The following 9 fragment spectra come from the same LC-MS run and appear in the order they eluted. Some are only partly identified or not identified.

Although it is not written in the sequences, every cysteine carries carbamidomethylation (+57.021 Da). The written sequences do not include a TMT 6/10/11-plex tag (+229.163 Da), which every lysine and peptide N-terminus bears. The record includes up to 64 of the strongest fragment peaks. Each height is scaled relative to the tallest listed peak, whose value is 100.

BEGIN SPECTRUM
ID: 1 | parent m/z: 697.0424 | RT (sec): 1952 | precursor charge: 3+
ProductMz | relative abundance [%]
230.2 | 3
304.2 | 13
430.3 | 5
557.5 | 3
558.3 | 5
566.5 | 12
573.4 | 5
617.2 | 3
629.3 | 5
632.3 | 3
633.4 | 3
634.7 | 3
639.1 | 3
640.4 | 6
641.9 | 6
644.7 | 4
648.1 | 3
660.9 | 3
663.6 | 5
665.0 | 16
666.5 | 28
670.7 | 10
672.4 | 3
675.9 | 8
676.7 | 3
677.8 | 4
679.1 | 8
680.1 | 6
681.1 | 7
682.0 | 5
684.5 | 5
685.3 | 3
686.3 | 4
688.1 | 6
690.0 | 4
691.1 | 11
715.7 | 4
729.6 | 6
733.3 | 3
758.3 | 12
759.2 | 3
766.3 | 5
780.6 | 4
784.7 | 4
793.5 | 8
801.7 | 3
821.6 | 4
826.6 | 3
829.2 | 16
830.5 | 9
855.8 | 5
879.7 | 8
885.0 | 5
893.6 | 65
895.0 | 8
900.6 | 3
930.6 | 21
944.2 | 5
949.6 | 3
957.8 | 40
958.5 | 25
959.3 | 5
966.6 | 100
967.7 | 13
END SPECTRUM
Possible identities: not identified

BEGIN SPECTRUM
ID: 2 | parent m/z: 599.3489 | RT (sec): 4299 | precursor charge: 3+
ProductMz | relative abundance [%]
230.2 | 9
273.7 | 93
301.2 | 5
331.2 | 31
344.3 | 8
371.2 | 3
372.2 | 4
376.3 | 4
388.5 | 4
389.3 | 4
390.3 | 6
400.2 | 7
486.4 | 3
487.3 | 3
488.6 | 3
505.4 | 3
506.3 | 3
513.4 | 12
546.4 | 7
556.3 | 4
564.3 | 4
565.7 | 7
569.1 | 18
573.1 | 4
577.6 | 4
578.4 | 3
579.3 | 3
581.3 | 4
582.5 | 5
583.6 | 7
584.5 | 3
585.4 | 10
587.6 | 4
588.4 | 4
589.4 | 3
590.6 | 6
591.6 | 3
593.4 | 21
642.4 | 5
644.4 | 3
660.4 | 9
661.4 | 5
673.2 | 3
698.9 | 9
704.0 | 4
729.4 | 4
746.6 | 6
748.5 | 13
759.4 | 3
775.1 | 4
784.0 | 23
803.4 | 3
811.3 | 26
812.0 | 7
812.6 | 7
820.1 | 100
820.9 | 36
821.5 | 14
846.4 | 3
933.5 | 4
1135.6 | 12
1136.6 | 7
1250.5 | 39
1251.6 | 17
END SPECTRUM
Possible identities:
1) AVLFCLSDDKR[Methyl] 0.70
2) AVLFCLSDD[Methyl]KR 0.15
Assignments, assuming the first:
- y2, 546.4
- y2 2+, 273.7
- y3 2+, 331.2
- y7 2+, 569.1
- y9 2+, 698.9
- y10 2+, 748.5
- b1, 301.2
- b2, 400.2
- b3, 513.4
- b4, 660.4
- b6, 933.5
- b8, 1135.6
- b9, 1250.5
- y3-NH3, 644.4
- y4-NH3, 759.4
- y5-NH3, 846.4
- a2, 372.2
- parent-H2O 3+, 593.4
- b9 M+1, 1251.6

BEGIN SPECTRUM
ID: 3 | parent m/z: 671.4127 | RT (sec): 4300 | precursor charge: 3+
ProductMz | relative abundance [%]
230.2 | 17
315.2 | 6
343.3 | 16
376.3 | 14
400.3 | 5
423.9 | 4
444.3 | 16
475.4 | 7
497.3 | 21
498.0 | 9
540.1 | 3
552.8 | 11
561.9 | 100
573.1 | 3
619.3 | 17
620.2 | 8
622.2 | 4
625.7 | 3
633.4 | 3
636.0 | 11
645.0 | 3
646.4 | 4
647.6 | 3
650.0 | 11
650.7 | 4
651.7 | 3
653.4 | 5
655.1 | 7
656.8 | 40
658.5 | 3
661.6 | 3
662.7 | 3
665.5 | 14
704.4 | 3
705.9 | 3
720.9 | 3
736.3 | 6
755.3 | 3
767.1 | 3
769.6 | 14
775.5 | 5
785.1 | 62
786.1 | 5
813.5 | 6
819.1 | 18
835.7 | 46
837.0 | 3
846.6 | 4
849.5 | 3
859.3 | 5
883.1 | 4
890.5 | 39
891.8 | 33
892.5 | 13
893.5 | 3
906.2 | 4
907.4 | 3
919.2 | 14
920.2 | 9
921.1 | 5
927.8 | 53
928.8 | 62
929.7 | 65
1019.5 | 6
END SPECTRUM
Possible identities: no peptide assigned

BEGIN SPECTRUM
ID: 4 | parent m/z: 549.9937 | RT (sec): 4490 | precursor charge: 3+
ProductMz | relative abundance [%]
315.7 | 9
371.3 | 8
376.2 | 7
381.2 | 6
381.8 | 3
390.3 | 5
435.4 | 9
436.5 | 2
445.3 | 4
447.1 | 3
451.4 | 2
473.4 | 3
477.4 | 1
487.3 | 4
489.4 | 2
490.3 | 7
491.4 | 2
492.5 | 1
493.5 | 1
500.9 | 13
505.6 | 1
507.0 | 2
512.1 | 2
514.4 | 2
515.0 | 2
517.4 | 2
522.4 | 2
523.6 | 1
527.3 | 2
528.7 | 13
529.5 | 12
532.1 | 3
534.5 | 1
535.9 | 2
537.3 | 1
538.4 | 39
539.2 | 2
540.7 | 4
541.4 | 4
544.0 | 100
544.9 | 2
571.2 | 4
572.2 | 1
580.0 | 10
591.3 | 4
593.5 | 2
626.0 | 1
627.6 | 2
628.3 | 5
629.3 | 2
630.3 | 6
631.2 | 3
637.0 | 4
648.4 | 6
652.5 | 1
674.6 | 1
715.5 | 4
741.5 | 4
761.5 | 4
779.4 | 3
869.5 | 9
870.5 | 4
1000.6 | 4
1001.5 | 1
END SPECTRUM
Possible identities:
1) N[Deamidated]IIGLQMGTNK 0.95
Elemental formula: C66[13C]8H128N16[15N]2O21S; Precursor error: +9.8 ppm; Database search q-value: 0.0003; Order taken from the database: N1-L5
Assignments:
- y1, 376.2
- y2, 490.3
- y3, 591.3
- y4, 648.4
- y5, 779.4
- y5 2+, 390.3
- b5, 741.5
- b5 2+, 371.3
- b6, 869.5
- b6 2+, 435.4
- b7, 1000.6
- b7 2+, 500.9
- b8 2+, 529.5
- b9 2+, 580.0
- b10 2+, 637.0
- y4-H2O, 630.3
- parent-H2O 3+, 544.0
- y2 M+1, 491.4
- y4-H2O M+1, 631.2
- b6 M+1, 870.5
- b7 M+1, 1001.5

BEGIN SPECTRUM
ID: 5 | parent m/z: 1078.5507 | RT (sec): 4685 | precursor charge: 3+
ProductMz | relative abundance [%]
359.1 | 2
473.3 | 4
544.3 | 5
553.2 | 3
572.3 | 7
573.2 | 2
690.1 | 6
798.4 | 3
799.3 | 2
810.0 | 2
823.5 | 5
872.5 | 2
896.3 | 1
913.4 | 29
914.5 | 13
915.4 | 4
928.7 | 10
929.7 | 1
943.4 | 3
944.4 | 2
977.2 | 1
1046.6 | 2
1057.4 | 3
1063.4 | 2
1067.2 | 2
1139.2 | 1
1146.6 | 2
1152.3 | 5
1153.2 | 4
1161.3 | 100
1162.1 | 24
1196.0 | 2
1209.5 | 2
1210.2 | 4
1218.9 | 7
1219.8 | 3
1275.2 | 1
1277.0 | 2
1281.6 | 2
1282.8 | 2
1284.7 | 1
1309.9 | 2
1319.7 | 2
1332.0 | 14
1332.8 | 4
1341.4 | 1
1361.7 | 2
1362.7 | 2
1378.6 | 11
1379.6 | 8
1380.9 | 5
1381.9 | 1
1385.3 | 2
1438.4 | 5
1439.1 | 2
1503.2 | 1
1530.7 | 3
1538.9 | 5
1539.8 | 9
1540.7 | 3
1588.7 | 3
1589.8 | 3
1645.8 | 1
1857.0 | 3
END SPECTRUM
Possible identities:
1) ENVPEN[Deamidated]SRPATGYPLPPQIFNESQYR 0.90
Elemental formula: C141[13C]4H218N37[15N]O46; Precursor error: +9.6 ppm; Order taken from the database: P4-E5, S7-Y13, P14-L15, P17-I19, F20-E22, S23-Y25
Assignments:
- y4, 553.2
- y7, 943.4
- y10, 1281.6
- y11, 1378.6
- y11 2+, 690.1
- y13, 1588.7
- y20 2+, 1161.3
- y21 2+, 1218.9
- y25 2+, 1438.4
- b1, 359.1
- b2, 473.3
- b3, 572.3
- b5, 798.4
- b6, 913.4
- b13, 1645.8
- b13 2+, 823.5
- b15 2+, 928.7
- b25 2+, 1530.7
- y11-NH3, 1361.7
- a3, 544.3
- y23 2+ or b22-H2O 2+, 1332.0
- b3 M+1, 573.2
- b5 M+1, 799.3
- b6 M+1, 914.5
- y7 M+1, 944.4
- y11-NH3 M+1, 1362.7
- y11 M+1, 1379.6
- y13 M+1, 1589.8

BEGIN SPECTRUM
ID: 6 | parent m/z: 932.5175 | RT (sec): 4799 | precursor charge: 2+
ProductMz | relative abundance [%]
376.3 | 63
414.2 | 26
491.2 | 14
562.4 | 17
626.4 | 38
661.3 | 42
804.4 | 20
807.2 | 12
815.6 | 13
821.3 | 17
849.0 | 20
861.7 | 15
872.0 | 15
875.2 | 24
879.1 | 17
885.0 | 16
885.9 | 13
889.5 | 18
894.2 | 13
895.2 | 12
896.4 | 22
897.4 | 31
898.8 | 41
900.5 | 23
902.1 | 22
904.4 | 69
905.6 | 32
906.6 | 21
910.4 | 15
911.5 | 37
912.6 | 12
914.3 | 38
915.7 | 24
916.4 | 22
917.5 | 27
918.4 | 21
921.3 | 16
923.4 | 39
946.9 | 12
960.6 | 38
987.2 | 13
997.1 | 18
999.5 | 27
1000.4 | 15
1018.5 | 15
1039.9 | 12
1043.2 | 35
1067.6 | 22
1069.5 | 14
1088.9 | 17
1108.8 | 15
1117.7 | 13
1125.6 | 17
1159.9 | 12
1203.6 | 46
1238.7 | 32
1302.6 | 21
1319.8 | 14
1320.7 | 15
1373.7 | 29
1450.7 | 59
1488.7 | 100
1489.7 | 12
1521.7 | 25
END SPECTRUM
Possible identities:
1) LAPDYDALDVAN[Deamidated]K 0.99
Elemental formula: C78[13C]8H136N16[15N]2O27; Precursor error: +9.3 ppm; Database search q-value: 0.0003; Order taken from the database: P3-D4, Y5-D6, L8-D9
Assignments:
- y1, 376.3
- y2, 491.2
- y3, 562.4
- y4, 661.3
- y6, 889.5
- y7, 960.6
- y9, 1238.7
- y11, 1450.7
- y12, 1521.7
- b2, 414.2
- b4, 626.4
- b6, 904.4
- b9, 1203.6
- b10, 1302.6
- b11, 1373.7
- b12, 1488.7
- parent-H2O 2+, 923.4
- b12 M+1, 1489.7

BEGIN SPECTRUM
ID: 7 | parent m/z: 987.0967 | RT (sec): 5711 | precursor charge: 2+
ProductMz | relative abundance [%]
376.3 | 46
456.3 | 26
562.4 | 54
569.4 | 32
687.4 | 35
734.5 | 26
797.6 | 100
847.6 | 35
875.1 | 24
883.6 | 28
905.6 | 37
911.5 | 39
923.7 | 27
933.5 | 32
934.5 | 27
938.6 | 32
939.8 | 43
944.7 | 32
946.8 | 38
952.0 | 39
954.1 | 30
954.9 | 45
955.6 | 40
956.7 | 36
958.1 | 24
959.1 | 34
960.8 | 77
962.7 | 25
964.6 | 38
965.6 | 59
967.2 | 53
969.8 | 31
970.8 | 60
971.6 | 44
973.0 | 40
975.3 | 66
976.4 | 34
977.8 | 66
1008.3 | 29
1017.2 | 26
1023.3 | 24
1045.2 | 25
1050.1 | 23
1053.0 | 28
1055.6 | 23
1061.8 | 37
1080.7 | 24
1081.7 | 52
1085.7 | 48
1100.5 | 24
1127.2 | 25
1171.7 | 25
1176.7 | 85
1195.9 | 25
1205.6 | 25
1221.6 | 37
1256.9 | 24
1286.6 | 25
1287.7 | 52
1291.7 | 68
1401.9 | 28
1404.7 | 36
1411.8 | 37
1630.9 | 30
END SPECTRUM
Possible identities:
1) LLLIN[Deamidated]NAGSLGDVSK 0.98
Elemental formula: C82[13C]8H155N19[15N]2O27; Precursor error: +9.0 ppm; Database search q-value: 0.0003; Order taken from the database: A7-S9, G11-D12, V13-S14
Assignments:
- y1, 376.3
- y3, 562.4
- y5, 734.5
- y6, 847.6
- y10, 1176.7
- y11, 1291.7
- y12, 1404.7
- y14, 1630.9
- b2, 456.3
- b3, 569.4
- b5, 797.6
- b6, 911.5
- b12, 1411.8
- b7-H2O, 964.6
- a6, 883.6
- parent-H2O 2+, 977.8

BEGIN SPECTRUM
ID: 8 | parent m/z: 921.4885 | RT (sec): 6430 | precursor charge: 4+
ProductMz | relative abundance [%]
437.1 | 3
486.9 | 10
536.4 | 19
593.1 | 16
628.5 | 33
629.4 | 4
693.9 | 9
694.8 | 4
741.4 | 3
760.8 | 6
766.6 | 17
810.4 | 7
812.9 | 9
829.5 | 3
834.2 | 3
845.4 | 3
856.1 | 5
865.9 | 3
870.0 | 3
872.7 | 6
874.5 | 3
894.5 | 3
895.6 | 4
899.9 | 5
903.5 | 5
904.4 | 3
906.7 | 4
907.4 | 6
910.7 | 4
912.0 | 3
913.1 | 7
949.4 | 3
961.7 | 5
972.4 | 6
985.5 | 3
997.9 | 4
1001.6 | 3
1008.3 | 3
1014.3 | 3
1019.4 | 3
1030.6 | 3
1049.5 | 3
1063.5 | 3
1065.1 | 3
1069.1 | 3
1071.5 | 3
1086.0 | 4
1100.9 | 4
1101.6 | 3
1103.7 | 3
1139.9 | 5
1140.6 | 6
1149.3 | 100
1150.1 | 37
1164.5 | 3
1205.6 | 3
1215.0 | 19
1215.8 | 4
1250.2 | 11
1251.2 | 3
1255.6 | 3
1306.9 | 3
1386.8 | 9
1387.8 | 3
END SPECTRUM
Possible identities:
1) WLDTQVVLAMPYDTPVPGYKNNTVN[Deamidated]TMR 0.25
2) WLDTQVVLAMPYDTPVPGYKN[Deamidated]NTVNTMR 0.20
3) WLDTQVVLAMPYDTPVPGYKNN[Deamidated]TVNTMR 0.20
Assignments, assuming the first:
- y12 2+, 812.9
- y15 2+, 961.7
- y18 2+, 1149.3
- y18 3+, 766.6
- y19 2+, 1215.0
- y20 2+, 1250.2
- y21 2+, 1306.9
- b6, 972.4
- b6 2+, 486.9
- b7, 1071.5
- b7 2+, 536.4
- b8 2+, 593.1
- b9, 1255.6
- b9 2+, 628.5
- b10, 1386.8
- b10 2+, 693.9
- b10 M+1, 1387.8

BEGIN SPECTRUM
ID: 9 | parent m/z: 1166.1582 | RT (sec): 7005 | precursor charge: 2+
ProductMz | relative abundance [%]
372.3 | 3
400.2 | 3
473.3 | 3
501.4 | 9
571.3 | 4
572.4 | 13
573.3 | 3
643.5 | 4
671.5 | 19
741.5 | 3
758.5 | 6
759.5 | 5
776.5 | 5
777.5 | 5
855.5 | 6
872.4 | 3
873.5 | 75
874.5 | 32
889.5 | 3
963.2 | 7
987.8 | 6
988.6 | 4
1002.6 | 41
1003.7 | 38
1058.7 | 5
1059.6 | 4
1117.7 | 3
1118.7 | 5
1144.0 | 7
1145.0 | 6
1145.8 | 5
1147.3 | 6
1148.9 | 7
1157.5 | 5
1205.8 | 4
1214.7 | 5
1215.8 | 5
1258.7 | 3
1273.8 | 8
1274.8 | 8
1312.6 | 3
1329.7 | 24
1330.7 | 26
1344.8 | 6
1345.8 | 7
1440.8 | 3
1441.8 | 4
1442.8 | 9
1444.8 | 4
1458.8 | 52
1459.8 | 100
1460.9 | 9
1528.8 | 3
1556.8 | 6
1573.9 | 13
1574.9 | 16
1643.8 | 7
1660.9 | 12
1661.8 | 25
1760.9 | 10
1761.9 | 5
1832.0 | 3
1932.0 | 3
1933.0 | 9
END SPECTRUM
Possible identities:
1) GLTAVSN[Deamidated]NAGVDNFGLGLLLR 0.98
Elemental formula: C100[13C]4H172N27[15N]O32; Precursor error: +9.5 ppm; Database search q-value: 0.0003; Order taken from the database: G1-L2, G10-V11, N13-F14, G15-L16, G17-R21
Assignments:
- y5, 571.3
- y7, 741.5
- y9, 1002.6
- y10, 1117.7
- y12, 1273.8
- y13, 1344.8
- y14, 1458.8
- y15, 1573.9
- y16, 1660.9
- y19, 1932.0
- b2, 400.2
- b3, 501.4
- b4, 572.4
- b5, 671.5
- b6, 758.5
- b7, 873.5
- b9, 1058.7
- b11, 1214.7
- b12, 1329.7
- b16, 1760.9
- y14-H2O, 1440.8
- y14-NH3, 1441.8
- y15-NH3, 1556.8
- y16-NH3, 1643.8
- b7-H2O, 855.5
- b12-NH3, 1312.6
- a2, 372.3
- a3, 473.3
- a5, 643.5
- b4 M+1, 573.3
- b7 M+1, 874.5
- b9 M+1, 1059.6
- b11 M+1, 1215.8
- y15 M+1, 1574.9
- b16 M+1, 1761.9

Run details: The sample originates from Homo sapiens. Proteomic profiling of formalin-fixed paraffin-embedded tumour specimens from 321 soft tissue sarcoma patients across 11 histological subtypes, to find molecular subgroups and prognostic signatures. Samples were multiplexed with TMT 11-plex alongside a pooled reference channel and fractionated, so each run holds a mix of patients. Proteins were digested with trypsin. Spectra were recorded on Orbitrap Fusion Lumos using CID fragmentation. Fragment m/z values are accurate only to about 0.5.